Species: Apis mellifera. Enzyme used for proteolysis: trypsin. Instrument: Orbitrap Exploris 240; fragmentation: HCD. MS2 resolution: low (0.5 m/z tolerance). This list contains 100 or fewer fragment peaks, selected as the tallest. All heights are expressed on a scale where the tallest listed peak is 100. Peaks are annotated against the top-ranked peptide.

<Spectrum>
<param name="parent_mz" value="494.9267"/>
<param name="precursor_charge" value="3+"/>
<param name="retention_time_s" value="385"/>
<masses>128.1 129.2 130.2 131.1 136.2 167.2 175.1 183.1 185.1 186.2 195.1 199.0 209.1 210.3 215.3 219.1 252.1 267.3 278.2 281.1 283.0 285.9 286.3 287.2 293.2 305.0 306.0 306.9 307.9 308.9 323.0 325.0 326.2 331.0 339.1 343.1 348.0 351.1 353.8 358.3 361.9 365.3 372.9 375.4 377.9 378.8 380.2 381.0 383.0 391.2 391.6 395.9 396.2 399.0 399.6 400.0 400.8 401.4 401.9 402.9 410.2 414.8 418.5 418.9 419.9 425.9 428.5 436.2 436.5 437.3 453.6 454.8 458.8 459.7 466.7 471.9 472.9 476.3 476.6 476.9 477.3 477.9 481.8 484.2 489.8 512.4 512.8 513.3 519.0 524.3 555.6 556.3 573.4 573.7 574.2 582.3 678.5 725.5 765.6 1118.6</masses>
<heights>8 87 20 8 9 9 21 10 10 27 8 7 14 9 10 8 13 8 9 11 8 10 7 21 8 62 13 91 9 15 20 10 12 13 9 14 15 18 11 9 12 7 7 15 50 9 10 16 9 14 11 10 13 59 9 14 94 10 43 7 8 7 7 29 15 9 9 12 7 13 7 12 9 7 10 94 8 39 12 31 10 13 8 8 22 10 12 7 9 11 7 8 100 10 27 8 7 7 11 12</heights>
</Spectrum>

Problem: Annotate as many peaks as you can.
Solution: 175.1 [y1], 375.4 [y3], 476.3 [y4], 573.4 [y5], 524.3 [y10++], 1118.6 [y11], 365.3 [b3], 183.1 [b3++], 436.2 [b4], 725.5 [b7], 286.3 [y2-H2O], 556.3 [y5-NH3], 471.9 [y9-H2O++]

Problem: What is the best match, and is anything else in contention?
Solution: LNHASTTGKPTAER (prob. 0.99)

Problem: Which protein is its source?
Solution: tRNA selenocysteine-associated protein 1 (551421, A0A7M7R7R0), residues 86 to 99.